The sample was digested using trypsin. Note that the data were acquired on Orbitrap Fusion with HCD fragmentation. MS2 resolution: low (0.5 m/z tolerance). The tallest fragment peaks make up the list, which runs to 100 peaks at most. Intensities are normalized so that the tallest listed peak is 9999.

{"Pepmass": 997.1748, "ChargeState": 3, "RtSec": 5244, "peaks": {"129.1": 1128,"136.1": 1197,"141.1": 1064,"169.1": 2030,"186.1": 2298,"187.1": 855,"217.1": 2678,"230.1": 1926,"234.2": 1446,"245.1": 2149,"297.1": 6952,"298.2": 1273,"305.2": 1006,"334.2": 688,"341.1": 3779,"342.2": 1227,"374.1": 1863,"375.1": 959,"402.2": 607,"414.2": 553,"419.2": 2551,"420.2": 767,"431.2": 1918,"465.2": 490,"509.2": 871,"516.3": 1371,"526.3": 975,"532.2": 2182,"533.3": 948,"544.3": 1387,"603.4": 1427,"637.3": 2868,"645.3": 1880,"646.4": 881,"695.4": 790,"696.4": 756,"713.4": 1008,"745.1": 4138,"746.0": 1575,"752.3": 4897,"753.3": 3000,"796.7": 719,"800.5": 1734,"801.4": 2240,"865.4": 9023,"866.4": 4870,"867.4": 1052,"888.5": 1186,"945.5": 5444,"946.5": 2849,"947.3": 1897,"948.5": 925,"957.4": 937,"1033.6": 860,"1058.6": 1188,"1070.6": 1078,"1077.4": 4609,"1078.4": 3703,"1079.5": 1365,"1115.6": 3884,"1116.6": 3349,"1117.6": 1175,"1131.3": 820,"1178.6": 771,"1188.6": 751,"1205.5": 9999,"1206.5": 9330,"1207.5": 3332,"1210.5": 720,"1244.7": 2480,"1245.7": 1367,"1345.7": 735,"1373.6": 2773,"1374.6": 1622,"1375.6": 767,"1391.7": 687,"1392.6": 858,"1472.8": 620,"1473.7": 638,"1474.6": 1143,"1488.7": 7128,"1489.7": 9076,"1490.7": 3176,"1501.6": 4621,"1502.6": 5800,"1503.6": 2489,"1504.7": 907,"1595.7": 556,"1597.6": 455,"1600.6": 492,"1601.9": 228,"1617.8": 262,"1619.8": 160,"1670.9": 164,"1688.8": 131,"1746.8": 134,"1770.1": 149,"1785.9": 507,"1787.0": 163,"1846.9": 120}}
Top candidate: (+42.01)-KFFGDDLPDQPAQPFEGLGSGVIINASK
Match confidence: toss-up
Other candidates: K(+42.01)FFGDDLPDQPAQPFEGLGSGVIINASK (long shot)
Positional isomers that this scan does not fully resolve.
Explained peaks (first sequence): 234.2 is y2, 305.2 is y3, 419.2 is y4, 532.2 is y5, 645.3 is y6, 801.4 is y8, 888.5 is y9, 945.5 is y10, 1058.6 is y11, 1115.6 is y12, 1244.7 is y13, 1391.7 is y14, 1488.7 is y15, 745.1 is y15++, 465.2 is b3, 637.3 is b5, 752.3 is b6, 865.4 is b7, 1077.4 is b9, 1205.5 is b10, 603.4 is b10++, 1373.6 is b12, 1501.6 is b13, 129.1 is y1-H2O, 217.1 is y2-NH3, 402.2 is y4-NH3, 1473.7 is a13, 957.4 is y19++ or b17-H2O++, 420.2 is y4 isotope, 533.3 is y5 isotope, 646.4 is y6 isotope, 753.3 is b6 isotope, 866.4 is b7 isotope, 946.5 is y10 isotope, 1078.4 is b9 isotope, 1116.6 is y12 isotope, 1206.5 is b10 isotope, 1245.7 is y13 isotope, 1374.6 is b12 isotope